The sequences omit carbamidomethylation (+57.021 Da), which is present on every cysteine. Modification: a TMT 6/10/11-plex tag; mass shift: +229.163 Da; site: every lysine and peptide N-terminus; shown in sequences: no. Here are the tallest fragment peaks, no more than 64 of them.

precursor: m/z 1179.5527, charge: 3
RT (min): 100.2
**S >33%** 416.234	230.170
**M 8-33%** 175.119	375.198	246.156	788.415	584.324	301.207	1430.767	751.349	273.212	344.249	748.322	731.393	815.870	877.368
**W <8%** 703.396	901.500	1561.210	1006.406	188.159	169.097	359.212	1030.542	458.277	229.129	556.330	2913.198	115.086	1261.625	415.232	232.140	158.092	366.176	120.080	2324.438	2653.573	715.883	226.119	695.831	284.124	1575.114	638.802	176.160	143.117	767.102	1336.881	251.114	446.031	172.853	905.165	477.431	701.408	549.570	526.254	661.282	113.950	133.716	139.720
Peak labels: [(416.23, "b2"), (230.17, "tag ion"), (175.12, "y1"), (375.20, "y3"), (246.16, "y2"), (788.42, "b6"), (584.32, "b4"), (301.21, "b1"), (751.35, "y13++"), (273.21, "a1"), (748.32, "y7"), (731.39, "b5"), (815.87, "y14++"), (877.37, "y8"), (703.40, "a5"), (901.50, "b7"), (1561.21, "y30++"), (1006.41, "y9"), (169.10, "internal PA"), (1030.54, "b8"), (229.13, "y2-NH3"), (556.33, "a4"), (1261.63, "b11"), (158.09, "y1-NH3"), (120.08, "Imm-F"), (284.12, "internal DPA")]
Hits:
* ADPAFGLESSGIAGTTSDEPERIEESGNDEAR - 99%
Modified residues: only the fixed ones
Theoretical neutral mass: 3535.6389 Da
Precursor mass error: -0.8 ppm
Bond coverage: 16 of 31
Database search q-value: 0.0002
From protein: SWI/SNF complex subunit SMARCC2 (SMARCC2, Q8TAQ2)
Residues: 729-760
Species: Homo sapiens
Order not fixed by the main ion series: P3-A4, S9-G11, I12-D18, P20-I23, S26-D29

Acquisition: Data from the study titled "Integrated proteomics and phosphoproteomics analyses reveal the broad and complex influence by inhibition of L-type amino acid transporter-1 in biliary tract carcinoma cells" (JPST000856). Organism(s): Homo sapiens. Sample conditions: strain: KKU-213; material: biliary tract cancer cells; extract: whole proteome. Enzymatic digestion was performed using trypsin. Instrument = Q Exactive.